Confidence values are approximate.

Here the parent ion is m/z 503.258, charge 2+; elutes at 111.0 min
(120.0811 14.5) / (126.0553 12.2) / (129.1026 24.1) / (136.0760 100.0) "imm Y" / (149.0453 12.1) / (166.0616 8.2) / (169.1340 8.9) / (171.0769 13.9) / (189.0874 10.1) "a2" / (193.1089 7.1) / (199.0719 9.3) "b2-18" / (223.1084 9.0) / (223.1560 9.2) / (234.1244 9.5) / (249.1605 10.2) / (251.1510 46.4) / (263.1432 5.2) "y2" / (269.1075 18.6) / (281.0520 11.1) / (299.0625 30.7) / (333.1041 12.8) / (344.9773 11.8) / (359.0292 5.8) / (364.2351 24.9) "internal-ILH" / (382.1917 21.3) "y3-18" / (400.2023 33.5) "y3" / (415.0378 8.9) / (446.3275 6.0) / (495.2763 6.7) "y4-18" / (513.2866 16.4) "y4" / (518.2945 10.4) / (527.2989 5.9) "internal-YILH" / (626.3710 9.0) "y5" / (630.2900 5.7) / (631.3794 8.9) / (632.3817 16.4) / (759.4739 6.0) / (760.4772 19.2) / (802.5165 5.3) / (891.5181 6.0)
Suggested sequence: ESYILHMI
How sure: 99%
Formula: C46H72N10O13S
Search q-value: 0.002

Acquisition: This sample is of Homo sapiens origin. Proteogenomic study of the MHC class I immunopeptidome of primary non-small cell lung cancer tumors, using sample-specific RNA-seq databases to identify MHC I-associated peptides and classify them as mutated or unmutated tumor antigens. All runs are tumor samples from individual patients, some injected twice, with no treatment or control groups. Experimental condition: material: lung tumor tissue; clinical group: non-small cell lung carcinoma; extract: MHC class I immunoprecipitation (W6/32), eluted peptides. Measurement was carried out with no protease digestion. Note that the instrument was orbitrap.